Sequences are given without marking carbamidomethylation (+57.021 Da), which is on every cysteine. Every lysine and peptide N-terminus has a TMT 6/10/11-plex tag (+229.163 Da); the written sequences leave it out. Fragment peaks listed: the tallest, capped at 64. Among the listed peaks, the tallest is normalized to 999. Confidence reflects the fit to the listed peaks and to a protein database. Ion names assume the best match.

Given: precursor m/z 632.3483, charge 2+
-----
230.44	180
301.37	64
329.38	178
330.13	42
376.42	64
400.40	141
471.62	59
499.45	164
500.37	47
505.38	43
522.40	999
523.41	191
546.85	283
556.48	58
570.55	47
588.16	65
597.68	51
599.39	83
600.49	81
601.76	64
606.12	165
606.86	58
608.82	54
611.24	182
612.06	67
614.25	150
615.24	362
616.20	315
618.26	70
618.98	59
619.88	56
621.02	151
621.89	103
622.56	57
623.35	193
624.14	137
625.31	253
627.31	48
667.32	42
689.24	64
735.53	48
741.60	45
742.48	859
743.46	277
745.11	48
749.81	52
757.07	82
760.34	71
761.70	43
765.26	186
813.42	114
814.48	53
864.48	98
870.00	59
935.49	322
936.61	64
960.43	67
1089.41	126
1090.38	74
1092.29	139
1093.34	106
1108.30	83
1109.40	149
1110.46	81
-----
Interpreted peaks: 522.40 = y4, 765.26 = y7 +GAD, 864.48 = y8 +V, 935.49 = y9 +A, 329.38 = b1 +V, 400.40 = b2 +A, 499.45 = b3 +V, 556.48 = b4 +G, 627.31 = b5 +A, 742.48 = b6 +D, 813.42 = b7 +A, 960.43 = b8 +F, 1089.41 = b9 +E, 505.38 = y4-NH3, 301.37 = a1, 623.35 = prec-H2O++, 500.37 = b3 isotope, 523.41 = y4 isotope, 743.46 = b6 isotope, 814.48 = b7 isotope, 936.61 = y9 isotope, 1090.38 = b9 isotope
Plausible peptides: {"VAVGADAFER": "99%"}
Modifications: only the fixed ones
Calculated mass: 1262.6822 Da
Precursor mass error: -0.1 ppm
Explained intensity: 50%
Backbone bonds with an ion: 9 of 9
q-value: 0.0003
Species: Homo sapiens
Order not shown by the fragments: none

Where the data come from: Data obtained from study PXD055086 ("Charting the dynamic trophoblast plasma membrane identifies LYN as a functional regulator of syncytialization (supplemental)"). In terms of species, the sample is from Homo sapiens. The study maps how the plasma membrane proteome of placental cytotrophoblasts changes as they fuse into syncytiotrophoblast. It uses peroxidase-catalyzed proximity biotinylation, streptavidin enrichment and quantitative proteomics across differentiation. This supplemental deposit holds a single run. Recorded for this sample: extract: streptavidin enrichment of proximity-biotinylated plasma membrane proteins. The protease used was trypsin. Measured on Orbitrap Fusion Lumos (CID). Expect fragment mass errors of up to 0.5 m/z.